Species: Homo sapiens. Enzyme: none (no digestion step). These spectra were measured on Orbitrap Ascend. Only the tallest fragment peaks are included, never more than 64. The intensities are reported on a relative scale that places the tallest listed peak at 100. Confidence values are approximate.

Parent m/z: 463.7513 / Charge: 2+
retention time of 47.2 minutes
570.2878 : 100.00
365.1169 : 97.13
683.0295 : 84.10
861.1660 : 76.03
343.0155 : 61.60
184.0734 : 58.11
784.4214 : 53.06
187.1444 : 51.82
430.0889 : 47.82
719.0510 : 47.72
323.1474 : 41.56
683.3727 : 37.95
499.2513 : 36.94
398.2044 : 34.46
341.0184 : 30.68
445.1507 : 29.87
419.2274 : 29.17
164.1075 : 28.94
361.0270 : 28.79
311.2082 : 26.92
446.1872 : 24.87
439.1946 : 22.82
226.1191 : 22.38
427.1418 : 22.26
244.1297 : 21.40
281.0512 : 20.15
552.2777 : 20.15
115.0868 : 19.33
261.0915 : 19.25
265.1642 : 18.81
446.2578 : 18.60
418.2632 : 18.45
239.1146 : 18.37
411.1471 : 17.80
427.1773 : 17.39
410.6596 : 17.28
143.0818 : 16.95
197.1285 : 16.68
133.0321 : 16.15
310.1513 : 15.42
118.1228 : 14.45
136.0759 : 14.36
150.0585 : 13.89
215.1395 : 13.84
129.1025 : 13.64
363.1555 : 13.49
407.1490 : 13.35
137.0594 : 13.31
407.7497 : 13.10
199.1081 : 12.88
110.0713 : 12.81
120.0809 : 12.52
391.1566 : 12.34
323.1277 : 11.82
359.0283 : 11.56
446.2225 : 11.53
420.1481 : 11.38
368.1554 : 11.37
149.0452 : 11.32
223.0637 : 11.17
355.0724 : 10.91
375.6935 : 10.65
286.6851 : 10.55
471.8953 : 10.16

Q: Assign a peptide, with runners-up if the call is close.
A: {"AATLATHEL": "near certain"}

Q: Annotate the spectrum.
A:
- y5, 570.2878
- y7, 784.4214
- y6, 683.3727
- y4, 499.2513
- y3, 398.2044
- y8-H2O 2+, 419.2274
- int(ATHE), 439.1946
- b3-H2O, 226.1191
- b3, 244.1297
- y5-H2O, 552.2777
- a2, 115.0868
- b2, 143.0818
- int(ATH), 310.1513
- immonium H, 110.0713
- int(THE), 368.1554

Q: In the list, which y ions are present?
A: y3, y4, y5, y6 and y7.

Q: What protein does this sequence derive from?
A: Leucine-rich repeat-containing protein 47 (LRRC47, Q8N1G4), residues 372 to 380.

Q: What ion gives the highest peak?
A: m/z 570.2878: y5, the last 5 residues (ATHEL), charge 1+.

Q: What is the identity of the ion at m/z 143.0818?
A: Assignment for m/z 143.0818: b2, i.e. the first 2 residues (AA), charge 1+.